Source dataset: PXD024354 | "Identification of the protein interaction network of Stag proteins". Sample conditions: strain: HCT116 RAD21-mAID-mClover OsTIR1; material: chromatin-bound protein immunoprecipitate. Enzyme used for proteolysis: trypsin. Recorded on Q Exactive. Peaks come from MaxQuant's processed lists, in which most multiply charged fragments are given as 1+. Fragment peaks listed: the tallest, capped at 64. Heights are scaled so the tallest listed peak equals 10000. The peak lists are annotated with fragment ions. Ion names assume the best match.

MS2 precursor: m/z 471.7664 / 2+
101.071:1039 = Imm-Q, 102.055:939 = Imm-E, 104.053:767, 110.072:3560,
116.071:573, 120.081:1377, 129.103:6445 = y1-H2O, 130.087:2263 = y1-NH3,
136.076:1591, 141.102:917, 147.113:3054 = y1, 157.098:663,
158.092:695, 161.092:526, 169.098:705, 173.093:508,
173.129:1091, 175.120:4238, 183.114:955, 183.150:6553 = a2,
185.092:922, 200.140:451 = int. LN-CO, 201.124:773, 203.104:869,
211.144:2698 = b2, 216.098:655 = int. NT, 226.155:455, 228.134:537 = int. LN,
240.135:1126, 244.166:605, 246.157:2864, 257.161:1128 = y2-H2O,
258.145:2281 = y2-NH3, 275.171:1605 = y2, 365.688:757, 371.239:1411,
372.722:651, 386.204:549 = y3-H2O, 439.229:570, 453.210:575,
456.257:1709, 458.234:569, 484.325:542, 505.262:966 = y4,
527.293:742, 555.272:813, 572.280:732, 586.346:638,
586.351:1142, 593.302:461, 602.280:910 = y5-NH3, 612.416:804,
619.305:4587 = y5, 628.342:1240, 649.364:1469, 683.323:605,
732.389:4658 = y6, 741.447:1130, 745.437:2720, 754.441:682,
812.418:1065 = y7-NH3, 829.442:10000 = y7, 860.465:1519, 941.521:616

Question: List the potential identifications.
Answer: IPLNTEQK
Chance of being right: 0.99
Also possible: none

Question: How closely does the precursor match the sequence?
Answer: The expected m/z is 471.7664, making the error +0.1 ppm.